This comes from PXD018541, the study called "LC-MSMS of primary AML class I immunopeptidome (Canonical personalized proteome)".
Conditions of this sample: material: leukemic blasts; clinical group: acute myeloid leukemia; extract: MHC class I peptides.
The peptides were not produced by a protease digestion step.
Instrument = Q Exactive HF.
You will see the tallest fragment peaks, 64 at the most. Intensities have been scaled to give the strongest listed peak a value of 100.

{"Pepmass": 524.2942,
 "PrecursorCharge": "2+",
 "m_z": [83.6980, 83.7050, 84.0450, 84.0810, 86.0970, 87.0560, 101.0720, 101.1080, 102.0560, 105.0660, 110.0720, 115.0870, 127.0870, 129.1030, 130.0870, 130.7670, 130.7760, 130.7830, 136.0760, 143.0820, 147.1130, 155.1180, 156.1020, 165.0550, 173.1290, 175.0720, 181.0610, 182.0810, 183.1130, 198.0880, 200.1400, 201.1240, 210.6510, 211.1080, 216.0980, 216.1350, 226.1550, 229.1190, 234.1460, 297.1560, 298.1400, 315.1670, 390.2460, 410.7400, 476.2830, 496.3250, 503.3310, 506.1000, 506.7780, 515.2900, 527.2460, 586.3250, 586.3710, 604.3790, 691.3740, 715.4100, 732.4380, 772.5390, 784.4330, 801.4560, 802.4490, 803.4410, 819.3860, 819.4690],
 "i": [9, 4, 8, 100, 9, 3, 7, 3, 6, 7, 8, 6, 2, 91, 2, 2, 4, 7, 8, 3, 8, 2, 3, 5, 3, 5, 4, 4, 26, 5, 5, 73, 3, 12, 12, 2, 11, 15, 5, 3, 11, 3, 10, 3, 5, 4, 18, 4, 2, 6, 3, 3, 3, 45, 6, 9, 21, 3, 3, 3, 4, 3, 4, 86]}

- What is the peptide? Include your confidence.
  EVSQTLRSK
Match confidence: almost certain, 99%

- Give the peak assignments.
  imm. E-18 (84.0450), imm. K-17 (84.0810), imm. L/I (86.0970), imm. Q (101.0720), imm. K (101.1080), a(1) (102.0560), y(1)-18 (129.1030), y(1)-17 (130.0870), y(1) (147.1130), int SQ-18 (198.0880), a(2) (201.1240), b(2)-18 (211.1080), int SQ (216.0980), y(2)-18 (216.1350), b(2) (229.1190), y(2) (234.1460), int VSQ-18 (297.1560), b(3)-18 (298.1400), int VSQ (315.1670), y(3) (390.2460), y(4) (503.3310), precursor-18^2 (515.2900), b(5)-18 (527.2460), y(5)-18 (586.3710), y(5) (604.3790), y(6)-17 (715.4100), y(6) (732.4380), y(7)-18 (801.4560), y(7)-17 (802.4490), y(7) (819.4690)

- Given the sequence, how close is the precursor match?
  The calculated m/z comes out at 524.2933, for an error of +1.7 ppm.

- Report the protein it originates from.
  Potassium channel subfamily K member 5 (KCNK5, O95279), residues 357 to 365.